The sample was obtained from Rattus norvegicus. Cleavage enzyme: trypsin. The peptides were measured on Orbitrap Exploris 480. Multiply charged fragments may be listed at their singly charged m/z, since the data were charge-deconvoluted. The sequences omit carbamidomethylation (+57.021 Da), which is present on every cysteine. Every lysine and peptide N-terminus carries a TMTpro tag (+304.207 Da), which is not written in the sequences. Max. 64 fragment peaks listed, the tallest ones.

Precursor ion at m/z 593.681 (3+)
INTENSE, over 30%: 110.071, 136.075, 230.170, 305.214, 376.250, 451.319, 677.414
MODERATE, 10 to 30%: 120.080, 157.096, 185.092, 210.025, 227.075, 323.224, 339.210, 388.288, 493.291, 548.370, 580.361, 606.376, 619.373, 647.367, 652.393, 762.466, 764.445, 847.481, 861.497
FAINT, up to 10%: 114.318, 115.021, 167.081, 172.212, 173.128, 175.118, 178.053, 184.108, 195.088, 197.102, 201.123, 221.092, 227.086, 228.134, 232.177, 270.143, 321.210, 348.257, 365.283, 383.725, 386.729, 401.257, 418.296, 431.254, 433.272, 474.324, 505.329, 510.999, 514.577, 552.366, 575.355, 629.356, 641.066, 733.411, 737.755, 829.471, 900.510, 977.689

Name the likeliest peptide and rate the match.
APSSLSAPSPEK
Probability: 90%

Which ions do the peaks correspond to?
451.319,y1
580.361,y2
677.414,y3
339.210,y3(2+)
764.445,y4
861.497,y5
431.254,y5(2+)
376.250,b1
647.367,b4
847.481,b6
629.356,b4-H2O
829.471,b6-H2O
900.510,b7-H2O
348.257,a1
619.373,a4
305.214,cleaved tag

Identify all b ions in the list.
b1, b4 and b6.

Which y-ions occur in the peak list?
y1, y2, y3, y4 and y5.

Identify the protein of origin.
Dehydrogenase/reductase 13 (Dhrs13, A0ABK0LED0), residues 332 to 343.